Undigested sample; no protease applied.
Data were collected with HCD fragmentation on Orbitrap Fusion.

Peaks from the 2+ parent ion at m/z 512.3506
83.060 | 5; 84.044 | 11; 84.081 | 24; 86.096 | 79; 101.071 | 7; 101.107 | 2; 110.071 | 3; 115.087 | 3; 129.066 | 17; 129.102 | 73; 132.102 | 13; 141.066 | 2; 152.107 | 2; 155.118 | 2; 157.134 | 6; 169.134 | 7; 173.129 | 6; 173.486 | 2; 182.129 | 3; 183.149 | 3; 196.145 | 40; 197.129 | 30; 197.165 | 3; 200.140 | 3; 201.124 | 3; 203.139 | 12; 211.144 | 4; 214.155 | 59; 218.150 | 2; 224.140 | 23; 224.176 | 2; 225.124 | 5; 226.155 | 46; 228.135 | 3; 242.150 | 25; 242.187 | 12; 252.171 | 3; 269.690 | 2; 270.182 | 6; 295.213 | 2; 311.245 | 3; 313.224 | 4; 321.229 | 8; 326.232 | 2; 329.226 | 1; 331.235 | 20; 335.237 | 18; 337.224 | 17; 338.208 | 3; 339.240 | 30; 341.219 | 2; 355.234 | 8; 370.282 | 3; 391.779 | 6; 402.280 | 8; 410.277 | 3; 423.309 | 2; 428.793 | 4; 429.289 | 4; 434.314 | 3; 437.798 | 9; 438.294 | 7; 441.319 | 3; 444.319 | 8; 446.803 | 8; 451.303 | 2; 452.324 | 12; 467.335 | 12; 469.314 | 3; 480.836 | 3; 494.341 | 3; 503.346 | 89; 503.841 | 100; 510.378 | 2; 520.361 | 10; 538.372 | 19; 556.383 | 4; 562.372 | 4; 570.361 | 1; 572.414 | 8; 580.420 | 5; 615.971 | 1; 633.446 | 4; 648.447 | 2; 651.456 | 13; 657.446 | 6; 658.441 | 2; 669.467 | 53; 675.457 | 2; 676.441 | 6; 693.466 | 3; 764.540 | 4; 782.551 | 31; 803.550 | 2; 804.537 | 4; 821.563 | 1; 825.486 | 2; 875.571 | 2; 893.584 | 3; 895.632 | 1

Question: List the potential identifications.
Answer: QILPKIKAI [confident]

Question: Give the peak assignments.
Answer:
84.044  imm Q-NH3
84.081  imm K-NH3
86.096  imm L/I
101.071  a1
101.107  imm K
132.102  y1
183.149  internal LP-CO
200.140  internal KA
203.139  y2
211.144  internal LP
214.155  a2
224.140  b2-H2O
225.124  b2-NH3
226.155  internal PK
242.150  b2
242.187  internal KI
313.224  y3-H2O
331.235  y3
335.237  y6^2
337.224  b3-H2O
338.208  b3-NH3
339.240  internal LPK
355.234  b3
370.282  internal KIK
391.779  y7^2
402.280  b7-H2O^2
437.798  b8-H2O^2
438.294  b8-NH3^2
441.319  internal KIKA
444.319  y4
446.803  b8^2
452.324  internal ILPK
467.335  internal PKIK
503.346  prec-H2O^2
503.841  prec-NH3^2
538.372  internal PKIKA
562.372  b5-H2O
572.414  y5
669.467  y6
675.457  b6-H2O
676.441  b6-NH3
693.466  b6
782.551  y7
803.550  b7-H2O
804.537  b7-NH3
821.563  b7
875.571  b8-NH3
895.632  y8

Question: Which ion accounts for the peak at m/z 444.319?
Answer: The annotation at m/z 444.319 is y4, which stands for the last 4 residues (IKAI), charge 1+.